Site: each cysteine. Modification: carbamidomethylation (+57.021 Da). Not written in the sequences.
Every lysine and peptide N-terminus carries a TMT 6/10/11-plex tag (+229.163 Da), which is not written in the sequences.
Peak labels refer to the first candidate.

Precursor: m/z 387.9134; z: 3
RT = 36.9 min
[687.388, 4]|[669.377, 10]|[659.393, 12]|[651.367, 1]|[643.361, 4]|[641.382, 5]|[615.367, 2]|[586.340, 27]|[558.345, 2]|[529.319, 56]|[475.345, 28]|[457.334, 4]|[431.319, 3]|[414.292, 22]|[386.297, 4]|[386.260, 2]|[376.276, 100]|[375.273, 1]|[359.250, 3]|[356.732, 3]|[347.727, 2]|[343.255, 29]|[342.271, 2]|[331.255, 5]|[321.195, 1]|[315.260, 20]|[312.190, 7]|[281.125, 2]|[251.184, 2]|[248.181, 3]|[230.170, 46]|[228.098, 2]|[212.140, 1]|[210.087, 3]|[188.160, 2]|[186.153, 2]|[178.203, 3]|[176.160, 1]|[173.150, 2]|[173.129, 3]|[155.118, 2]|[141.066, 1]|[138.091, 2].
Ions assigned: {"376.28": "y1", "475.35": "y2", "343.26": "b1", "414.29": "b2", "529.32": "b3", "586.34": "b4", "687.39": "b5", "359.25": "y1-NH3", "457.33": "y2-H2O", "669.38": "b5-H2O", "315.26": "a1", "386.30": "a2", "558.35": "a4", "659.39": "a5", "230.17": "whole tag"}
ID: IADGTVK (prob. 0.99)
Mods: only the fixed ones
Theoretical neutral mass: 1160.7171 Da
Mass error: +1.1 ppm
Matched intensity: 84%
Cleavages seen: 6 of 6
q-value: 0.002

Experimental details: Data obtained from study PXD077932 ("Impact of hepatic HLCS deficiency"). The sample derives from Mus musculus. Sample conditions: run type: fraction series; material: liver; genotype: Hlcs floxed; time: 24 h fasted; tmt mix: eGFP-injected control and iCre-injected Hlcs liver knockout; fraction: 4. The protease used was trypsin. Peptides were fragmented with HCD and the spectra were recorded on Orbitrap Fusion Lumos.